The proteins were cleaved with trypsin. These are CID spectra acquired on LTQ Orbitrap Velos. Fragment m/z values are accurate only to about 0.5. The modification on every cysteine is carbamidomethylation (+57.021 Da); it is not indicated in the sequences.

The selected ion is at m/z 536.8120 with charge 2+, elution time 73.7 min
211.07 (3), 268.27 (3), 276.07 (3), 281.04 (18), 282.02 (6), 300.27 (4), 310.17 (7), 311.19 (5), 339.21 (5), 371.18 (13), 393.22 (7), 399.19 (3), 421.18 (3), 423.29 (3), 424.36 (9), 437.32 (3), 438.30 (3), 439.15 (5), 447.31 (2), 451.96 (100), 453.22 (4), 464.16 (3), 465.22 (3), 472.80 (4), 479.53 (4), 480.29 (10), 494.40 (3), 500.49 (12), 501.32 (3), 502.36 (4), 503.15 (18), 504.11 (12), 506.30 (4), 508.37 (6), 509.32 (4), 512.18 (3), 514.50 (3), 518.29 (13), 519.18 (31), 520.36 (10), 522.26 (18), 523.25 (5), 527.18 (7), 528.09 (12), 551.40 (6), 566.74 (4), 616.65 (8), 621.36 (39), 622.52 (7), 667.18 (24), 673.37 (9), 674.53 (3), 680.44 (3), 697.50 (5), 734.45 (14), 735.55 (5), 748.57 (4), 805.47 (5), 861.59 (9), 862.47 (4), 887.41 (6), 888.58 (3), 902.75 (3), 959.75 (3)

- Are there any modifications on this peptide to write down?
  None.

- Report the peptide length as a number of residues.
  A total of 10 residues.

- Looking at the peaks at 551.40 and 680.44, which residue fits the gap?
  The gap comes to 129.04. The residue that fits is glutamate (E), residue mass 129.04.

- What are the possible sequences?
  LGPALVEFAR
Match probability: 0.99

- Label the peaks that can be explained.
  b3 at 268.27; b4 at 339.21; y3 at 393.22; y8^2+ at 451.96; y9^2+ at 480.29; y4 at 522.26; y4 isotope at 523.25; p-H2O^2+ at 528.09; b6 at 551.40; y5 at 621.36; y5 isotope at 622.52; b7 at 680.44; y6 at 734.45; y6 isotope at 735.55; y7 at 805.47

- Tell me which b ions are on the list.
  b3, b4, b6 and b7.

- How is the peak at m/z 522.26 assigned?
  m/z 522.26 = y4; the last 4 residues (EFAR), charge 1+.